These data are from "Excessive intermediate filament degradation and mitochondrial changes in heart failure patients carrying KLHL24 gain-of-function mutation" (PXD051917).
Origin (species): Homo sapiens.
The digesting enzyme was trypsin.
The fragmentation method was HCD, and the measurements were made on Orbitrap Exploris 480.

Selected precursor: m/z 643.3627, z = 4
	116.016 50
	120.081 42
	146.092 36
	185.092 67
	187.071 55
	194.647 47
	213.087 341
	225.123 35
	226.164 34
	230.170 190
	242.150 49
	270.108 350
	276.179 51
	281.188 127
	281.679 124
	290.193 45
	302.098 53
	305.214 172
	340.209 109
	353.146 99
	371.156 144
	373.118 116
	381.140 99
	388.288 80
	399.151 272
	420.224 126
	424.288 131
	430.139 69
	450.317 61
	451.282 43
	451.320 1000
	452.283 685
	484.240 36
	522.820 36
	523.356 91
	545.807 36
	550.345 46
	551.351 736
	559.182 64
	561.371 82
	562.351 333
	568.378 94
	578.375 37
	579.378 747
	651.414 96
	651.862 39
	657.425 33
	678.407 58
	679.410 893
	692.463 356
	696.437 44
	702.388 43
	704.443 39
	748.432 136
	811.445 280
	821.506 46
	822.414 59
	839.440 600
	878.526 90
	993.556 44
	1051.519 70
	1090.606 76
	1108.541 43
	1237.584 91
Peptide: [TMTpro]-YSGK[TMTpro]EETVQFDVQK[TMTpro]
How sure: high
Mass error: +0.3 ppm; Matched intensity: 26%; Bonds covered: 5 of 13; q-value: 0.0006; Protein: Collagen alpha-1(XXI) chain (COL21A1, Q96P44); Organism: Homo sapiens
Ion assignments: [(451.320, "y1"), (226.164, "y1++"), (579.378, "y2"), (290.193, "y2++"), (522.820, "b4++"), (651.862, "b6++"), (702.388, "b7++"), (561.371, "y2-H2O"), (562.351, "y2-NH3"), (281.679, "y2-NH3++"), (120.081, "imm F"), (305.214, "whole tag")]
Another precursor seems to contribute: [TMTpro]-FVQC[Carbamidomethyl]PDGELQK[TMTpro], 3+, precursor 643.68. Ions: b2 551.351, b3 679.410, y3 692.463, y4 821.506, b4 839.440, y5 878.526, y6 993.556, b6 1051.519, y7 1090.606, b7 1108.541, b8 1237.584